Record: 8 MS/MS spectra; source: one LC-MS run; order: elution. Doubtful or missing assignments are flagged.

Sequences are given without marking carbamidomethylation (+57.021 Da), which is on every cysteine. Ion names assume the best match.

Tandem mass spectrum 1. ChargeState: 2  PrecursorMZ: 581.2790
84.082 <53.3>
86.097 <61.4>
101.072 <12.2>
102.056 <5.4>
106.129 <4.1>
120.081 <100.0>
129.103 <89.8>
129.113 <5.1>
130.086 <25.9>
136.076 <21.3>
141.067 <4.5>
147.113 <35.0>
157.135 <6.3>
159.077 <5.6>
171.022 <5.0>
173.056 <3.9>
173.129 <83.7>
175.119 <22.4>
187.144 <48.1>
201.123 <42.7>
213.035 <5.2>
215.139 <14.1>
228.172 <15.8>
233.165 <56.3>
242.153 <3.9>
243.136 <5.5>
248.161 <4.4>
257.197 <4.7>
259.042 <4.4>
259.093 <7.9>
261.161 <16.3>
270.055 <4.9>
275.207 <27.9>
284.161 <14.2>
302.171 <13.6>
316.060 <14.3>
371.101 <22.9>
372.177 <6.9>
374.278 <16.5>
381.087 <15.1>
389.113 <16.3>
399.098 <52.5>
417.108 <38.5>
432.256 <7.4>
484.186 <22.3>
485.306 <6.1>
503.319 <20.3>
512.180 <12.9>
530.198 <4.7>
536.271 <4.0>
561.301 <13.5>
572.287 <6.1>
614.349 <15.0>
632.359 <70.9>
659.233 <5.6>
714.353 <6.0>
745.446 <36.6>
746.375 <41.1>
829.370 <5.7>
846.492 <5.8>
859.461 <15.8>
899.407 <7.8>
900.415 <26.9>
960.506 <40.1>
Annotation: none made
Peptide call: unassigned

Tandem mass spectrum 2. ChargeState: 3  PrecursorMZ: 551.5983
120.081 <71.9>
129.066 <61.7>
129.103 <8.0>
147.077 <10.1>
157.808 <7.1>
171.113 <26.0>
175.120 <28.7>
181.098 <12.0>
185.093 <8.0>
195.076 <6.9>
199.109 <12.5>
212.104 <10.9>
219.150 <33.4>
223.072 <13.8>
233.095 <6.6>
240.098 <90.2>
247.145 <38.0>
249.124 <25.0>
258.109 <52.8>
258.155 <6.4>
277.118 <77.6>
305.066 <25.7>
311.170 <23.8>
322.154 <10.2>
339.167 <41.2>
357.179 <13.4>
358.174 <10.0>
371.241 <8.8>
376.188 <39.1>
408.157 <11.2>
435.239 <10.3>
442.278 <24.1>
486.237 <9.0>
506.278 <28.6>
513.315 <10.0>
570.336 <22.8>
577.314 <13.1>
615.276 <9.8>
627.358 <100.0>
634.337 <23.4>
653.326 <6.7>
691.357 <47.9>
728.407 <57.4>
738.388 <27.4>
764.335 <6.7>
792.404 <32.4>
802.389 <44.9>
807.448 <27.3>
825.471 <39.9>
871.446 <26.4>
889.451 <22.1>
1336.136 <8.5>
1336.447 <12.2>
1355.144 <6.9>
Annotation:
m/z 175.12: y1
m/z 322.15: y2
m/z 435.24: y3
m/z 506.28: y4
m/z 577.31: y5
m/z 634.34: y6
m/z 691.36: y7
m/z 792.40: y8
m/z 889.45: y9
m/z 258.11: b2
m/z 357.18: b3
m/z 764.34: b6
m/z 258.16: y2-CH4SO
m/z 371.24: y3-CH4SO
m/z 442.28: y4-CH4SO
m/z 513.32: y5-CH4SO
m/z 570.34: y6-CH4SO
m/z 627.36: y7-CH4SO
m/z 728.41: y8-CH4SO
m/z 871.45: y9-H2O
m/z 240.10: b2-H2O
m/z 339.17: b3-H2O
m/z 486.24: b4-H2O
m/z 615.28: b5-H2O
m/z 358.17: internal-VFE-H2O
m/z 376.19: internal-VFE
m/z 408.16: internal-FEM
m/z 120.08: imm F
Peptide call: EQVFEMPTGGAAIM(ox)R
Estimated probability: 99%
Precursor error: +2.0 ppm
Backbone bonds with an ion: 11 of 14
Stretches of unproven order: E1-Q2, F4-M6

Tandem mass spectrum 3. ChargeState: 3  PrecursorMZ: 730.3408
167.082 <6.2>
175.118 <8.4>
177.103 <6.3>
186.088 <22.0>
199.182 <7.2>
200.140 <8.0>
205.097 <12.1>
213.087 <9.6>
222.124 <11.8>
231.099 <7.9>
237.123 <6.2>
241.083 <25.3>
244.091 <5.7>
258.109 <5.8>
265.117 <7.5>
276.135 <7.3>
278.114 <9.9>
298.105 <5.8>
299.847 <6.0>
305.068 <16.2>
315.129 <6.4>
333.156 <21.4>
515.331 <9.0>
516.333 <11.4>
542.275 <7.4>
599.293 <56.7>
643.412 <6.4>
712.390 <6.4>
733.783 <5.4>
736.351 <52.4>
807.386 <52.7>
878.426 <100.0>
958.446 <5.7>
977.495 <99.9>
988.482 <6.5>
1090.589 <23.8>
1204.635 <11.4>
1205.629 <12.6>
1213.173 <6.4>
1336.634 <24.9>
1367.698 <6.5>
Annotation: none made
Peptide call: unidentified

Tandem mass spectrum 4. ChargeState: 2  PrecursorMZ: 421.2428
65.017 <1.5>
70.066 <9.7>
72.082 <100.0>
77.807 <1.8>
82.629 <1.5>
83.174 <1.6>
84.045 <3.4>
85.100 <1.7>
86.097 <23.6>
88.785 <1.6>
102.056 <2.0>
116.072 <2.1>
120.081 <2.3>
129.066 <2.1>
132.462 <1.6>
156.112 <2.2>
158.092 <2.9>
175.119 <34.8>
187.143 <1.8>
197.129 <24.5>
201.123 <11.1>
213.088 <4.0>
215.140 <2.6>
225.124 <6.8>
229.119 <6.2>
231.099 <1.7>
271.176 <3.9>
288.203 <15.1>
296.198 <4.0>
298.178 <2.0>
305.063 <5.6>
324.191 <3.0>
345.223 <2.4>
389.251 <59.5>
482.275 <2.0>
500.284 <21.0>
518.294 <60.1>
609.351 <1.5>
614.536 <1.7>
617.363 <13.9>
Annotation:
m/z 175.12: y1
m/z 288.20: y2
m/z 389.25: y3
m/z 518.29: y4
m/z 617.36: y5
m/z 225.12: b2
m/z 324.19: b3
m/z 158.09: y1-NH3
m/z 271.18: y2-NH3
m/z 500.28: y4-H2O
m/z 84.05: a1
m/z 197.13: a2
m/z 296.20: a3
m/z 187.14: internal-TL-CO
m/z 201.12: internal-VE-CO
m/z 213.09: internal-ET-H2O
m/z 215.14: internal-TL
m/z 229.12: internal-VE
m/z 231.10: internal-ET
m/z 72.08: imm V
m/z 86.10: imm L/I
m/z 102.06: imm E
Peptide call: (pyro)-QLVETLR
Estimated probability: 90%
Precursor error: +0.6 ppm
Backbone bonds with an ion: 5 of 6
Stretches of unproven order: Q1-L2

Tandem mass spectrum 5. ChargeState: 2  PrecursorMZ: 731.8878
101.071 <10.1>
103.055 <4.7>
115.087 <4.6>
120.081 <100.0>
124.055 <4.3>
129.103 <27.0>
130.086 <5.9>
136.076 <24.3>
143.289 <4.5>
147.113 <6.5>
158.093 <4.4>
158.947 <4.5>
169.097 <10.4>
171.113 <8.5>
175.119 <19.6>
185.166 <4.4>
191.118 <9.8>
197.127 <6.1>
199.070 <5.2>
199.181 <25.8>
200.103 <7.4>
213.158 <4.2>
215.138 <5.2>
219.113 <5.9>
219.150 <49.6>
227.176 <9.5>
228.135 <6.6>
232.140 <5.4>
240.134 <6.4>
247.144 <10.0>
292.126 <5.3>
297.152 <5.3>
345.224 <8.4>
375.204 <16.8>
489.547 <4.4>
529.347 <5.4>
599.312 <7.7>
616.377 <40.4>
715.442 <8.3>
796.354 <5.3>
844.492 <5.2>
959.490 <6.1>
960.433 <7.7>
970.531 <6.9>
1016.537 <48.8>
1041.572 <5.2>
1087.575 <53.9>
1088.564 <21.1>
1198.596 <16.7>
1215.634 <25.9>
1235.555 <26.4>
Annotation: none made
Peptide call: unassigned

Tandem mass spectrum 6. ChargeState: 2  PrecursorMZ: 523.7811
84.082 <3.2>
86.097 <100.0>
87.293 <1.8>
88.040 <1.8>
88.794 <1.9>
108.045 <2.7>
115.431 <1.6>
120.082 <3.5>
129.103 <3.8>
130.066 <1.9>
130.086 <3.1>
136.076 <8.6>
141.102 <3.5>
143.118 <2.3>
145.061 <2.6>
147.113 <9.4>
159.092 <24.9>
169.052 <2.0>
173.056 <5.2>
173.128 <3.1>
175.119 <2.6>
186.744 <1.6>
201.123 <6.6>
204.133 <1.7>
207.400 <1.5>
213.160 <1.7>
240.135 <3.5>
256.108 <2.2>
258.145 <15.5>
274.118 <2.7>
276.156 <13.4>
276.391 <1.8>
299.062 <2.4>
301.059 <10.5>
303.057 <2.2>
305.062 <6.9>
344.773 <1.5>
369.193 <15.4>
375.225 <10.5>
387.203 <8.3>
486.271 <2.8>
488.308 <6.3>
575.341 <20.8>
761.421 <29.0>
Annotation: none made
Peptide call: none found

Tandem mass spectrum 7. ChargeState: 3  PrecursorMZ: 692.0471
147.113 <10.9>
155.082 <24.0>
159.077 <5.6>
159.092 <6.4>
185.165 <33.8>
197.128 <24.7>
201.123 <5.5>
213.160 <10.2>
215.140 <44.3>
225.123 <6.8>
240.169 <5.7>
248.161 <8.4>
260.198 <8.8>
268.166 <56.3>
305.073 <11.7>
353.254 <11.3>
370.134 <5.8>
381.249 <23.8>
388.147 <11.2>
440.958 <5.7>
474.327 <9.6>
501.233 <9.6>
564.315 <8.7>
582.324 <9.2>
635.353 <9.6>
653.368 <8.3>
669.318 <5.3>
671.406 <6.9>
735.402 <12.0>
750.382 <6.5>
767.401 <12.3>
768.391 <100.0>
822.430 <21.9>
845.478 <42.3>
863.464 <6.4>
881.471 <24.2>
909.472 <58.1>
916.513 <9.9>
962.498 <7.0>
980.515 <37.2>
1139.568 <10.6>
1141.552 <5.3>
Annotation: none made
Peptide call: unidentified

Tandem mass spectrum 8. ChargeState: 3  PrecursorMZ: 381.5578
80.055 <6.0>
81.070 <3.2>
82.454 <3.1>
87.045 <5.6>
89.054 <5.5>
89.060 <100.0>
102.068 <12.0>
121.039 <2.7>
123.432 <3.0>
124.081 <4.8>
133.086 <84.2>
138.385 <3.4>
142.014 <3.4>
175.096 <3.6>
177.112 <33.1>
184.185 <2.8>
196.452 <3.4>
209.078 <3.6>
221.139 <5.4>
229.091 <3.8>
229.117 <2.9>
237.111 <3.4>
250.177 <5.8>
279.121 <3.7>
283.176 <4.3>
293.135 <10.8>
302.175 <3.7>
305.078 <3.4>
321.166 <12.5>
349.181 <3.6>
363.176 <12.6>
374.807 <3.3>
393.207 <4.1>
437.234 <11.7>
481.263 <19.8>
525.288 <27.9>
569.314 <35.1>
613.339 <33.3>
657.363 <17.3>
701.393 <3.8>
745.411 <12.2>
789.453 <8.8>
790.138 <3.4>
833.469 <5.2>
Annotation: none made
Peptide call: unknown

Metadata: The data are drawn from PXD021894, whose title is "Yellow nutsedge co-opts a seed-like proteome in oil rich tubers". Conditions of this sample: organism: Cyperus esculentus var. sativus. The enzyme used for digestion was trypsin. Spectra were recorded on Q Exactive HF using HCD fragmentation.